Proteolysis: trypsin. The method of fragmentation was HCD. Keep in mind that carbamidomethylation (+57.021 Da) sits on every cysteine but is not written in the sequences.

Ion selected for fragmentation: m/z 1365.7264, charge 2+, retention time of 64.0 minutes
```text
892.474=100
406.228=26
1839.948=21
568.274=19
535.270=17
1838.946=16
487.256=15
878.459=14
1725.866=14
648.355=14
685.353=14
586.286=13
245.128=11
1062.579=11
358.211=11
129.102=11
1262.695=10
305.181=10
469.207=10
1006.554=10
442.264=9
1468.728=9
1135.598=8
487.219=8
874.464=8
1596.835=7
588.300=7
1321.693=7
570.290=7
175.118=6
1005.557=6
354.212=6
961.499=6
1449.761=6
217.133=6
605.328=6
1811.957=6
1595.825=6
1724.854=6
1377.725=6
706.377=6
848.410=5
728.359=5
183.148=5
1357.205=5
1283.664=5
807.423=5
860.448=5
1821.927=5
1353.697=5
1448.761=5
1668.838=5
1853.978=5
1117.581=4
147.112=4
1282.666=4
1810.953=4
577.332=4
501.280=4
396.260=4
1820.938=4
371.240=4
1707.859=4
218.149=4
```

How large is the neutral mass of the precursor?
A neutral mass of 2729.438 Da follows from (m/z − 1.00728) × 2.

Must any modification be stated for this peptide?
Modifications to report: none.

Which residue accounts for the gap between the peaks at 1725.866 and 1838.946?
The spacing of 113.080 matches leucine or isoleucine (L/I), whose residue mass is 113.084.

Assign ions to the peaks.
129.102: y1-H2O, 147.112: y1, 217.133: int(PF-CO), 218.149: y2, 245.128: int(PF), 305.181: y3, 358.211: int(IPF), 406.228: y4, 442.264: b4, 487.256: int(PFLE), 535.270: y5, 577.332: a5, 588.300: b5-NH3, 605.328: b5, 648.355: y6, 706.377: b6, 807.423: b7, 860.448: b8-H2O, 874.464: y8-H2O, 878.459: b8, 892.474: y8, 1005.557: y9, 1006.554: b9, 1062.579: y10, 1117.581: b10-H2O, 1135.598: b10, 1262.695: y12, 1282.666: b11, 1283.664: b24-H2O++, 1353.697: b12, 1357.205: parent-NH3++, 1377.725: y13, 1448.761: y14, 1449.761: y14 isotope, 1468.728: b13, 1595.825: y15, 1596.835: y15 isotope, 1668.838: b15, 1707.859: b16-H2O, 1724.854: y16, 1725.866: b16, 1810.953: a17, 1811.957: a17 isotope, 1820.938: b17-H2O, 1821.927: b17-NH3, 1838.946: b17, 1839.948: b17 isotope

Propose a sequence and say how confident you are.
#1 KVVDYTTAKEFADSLGIPFLETSAK (almost certain, 99%)